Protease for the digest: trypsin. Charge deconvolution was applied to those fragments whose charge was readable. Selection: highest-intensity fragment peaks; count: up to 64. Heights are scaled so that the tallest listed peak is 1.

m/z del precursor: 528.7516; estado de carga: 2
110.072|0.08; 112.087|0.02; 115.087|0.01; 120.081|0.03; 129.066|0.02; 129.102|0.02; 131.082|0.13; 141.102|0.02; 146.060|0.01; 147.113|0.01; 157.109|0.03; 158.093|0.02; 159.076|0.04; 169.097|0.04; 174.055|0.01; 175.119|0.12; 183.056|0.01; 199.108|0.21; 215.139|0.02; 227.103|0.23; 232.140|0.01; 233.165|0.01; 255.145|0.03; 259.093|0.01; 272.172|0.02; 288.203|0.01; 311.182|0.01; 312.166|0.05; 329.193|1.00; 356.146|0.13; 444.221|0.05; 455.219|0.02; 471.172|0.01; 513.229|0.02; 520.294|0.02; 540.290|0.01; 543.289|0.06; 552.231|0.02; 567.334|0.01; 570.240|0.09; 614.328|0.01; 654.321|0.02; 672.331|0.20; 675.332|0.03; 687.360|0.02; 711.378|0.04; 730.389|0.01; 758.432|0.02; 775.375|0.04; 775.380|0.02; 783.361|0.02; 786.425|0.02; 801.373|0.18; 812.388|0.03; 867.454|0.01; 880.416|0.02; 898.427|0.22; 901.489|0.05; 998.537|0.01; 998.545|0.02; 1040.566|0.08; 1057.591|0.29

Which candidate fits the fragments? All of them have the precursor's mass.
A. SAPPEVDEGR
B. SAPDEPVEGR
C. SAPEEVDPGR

C, sequence SAPEEVDPGR. For the b and y ions, the match counts are 5 for A, 5 for B and 9 for C.

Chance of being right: 99%
Marked peaks: y1 = 175.119 | y2 = 232.140 | y3 = 329.193 | y4 = 444.221 | y5 = 543.289 | y6 = 672.331 | y7 = 801.373 | y8 = 898.427 | b2 = 159.076 | y1-H2O = 157.109 | y1-NH3 = 158.093 | y3-H2O = 311.182 | y3-NH3 = 312.166 | y6-H2O = 654.321 | y7-H2O = 783.361 | y8-H2O = 880.416 | a2 = 131.082 | int(AP-CO) = 141.102 | int(AP) = 169.097 | int(PE-CO) = 199.108 | int(PE) = 227.103 | int(EE) = 259.093 | int(PEE) = 356.146 | int(PEEVD) = 570.240 | R-NH3 immonium = 112.087